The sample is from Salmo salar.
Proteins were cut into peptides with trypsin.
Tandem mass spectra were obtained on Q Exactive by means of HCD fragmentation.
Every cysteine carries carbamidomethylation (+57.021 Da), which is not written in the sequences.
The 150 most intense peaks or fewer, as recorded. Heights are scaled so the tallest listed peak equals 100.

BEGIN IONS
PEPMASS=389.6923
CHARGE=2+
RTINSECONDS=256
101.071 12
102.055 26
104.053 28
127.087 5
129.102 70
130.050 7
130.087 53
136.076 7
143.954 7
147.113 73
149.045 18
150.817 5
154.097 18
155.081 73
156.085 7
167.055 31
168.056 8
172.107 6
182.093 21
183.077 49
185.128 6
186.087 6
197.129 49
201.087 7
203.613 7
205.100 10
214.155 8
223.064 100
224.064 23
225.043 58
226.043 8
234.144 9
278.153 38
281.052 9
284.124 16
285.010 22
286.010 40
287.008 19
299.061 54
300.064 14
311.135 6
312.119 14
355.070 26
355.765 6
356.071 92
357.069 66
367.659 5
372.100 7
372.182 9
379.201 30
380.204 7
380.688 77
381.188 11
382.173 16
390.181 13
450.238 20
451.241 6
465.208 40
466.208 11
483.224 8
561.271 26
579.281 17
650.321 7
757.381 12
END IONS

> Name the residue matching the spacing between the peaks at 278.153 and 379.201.
Delta = 101.048; match: threonine (T) (residue mass 101.048).

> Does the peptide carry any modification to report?
No.

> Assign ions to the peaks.
147.113 y1 +K, 278.153 y2 +M, 379.201 y3 +T, 450.238 y4 +A, 579.281 y5 +E, 650.321 y6 +A, 129.102 y1-H2O, 130.087 y1-NH3, 561.271 y5-H2O, 182.093 b2-H2O, 183.077 b2-NH3, 311.135 b3-H2O, 312.119 b3-NH3, 382.173 b4-H2O, 483.224 b5-H2O, 101.071 a1, 172.107 a2, 380.688 precursor-H2O^2, 102.055 immonium E, 104.053 immonium M, 380.204 y3 isotope, 381.188 precursor-H2O^2 isotope, 451.241 y4 isotope

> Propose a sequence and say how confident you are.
{"QAEATMK": "confident, 99%"}

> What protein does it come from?
Complement C3 (LOC106595495, A0A1S3QRL5), residues 448 to 454; number of other genes with the same peptide: 2.

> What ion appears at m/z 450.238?
The peak at m/z 450.238 belongs to y4, i.e. the last 4 residues (ATMK), charge 1+.